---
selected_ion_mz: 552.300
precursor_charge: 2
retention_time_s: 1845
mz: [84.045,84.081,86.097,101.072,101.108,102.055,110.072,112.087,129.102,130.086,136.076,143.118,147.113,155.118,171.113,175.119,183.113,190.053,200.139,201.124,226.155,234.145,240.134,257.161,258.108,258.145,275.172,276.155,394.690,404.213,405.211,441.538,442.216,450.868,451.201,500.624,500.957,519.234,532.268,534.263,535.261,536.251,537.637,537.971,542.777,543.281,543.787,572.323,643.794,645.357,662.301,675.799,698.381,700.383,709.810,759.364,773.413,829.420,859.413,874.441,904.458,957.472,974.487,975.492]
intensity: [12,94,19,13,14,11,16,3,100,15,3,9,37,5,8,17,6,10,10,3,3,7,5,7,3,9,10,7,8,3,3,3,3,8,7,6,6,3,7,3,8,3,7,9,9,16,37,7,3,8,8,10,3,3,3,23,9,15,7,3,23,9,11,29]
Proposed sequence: KAMQIQEQK (99%)
Share of listed intensity explained: 66%
Backbone bonds with an ion: 8 of 8
Protein's organism: Homo sapiens
Ion assignments: 84.045 E-H2O immonium | 84.081 K-NH3 immonium | 86.097 L/I immonium | 101.072 Q immonium | 101.108 a1 | 102.055 E immonium | 129.102 y1-H2O | 130.086 y1-NH3 | 147.113 y1 | 183.113 b2-NH3 | 200.139 b2 | 257.161 y2-H2O | 258.145 y2-NH3 | 275.172 y2 | 404.213 y3 | 442.216 b4-NH3 | 532.268 y4 | 543.787 precursor-NH3^2+ | 572.323 b5 | 645.357 y5 | 700.383 b6 | 773.413 y6 | 829.420 b7 | 904.458 y7 | 957.472 b8 | 975.492 y8

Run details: The sample analysed here came from Homo sapiens. Experimental condition: material: glioblastoma cell line cells. Note that fragmentation was by HCD.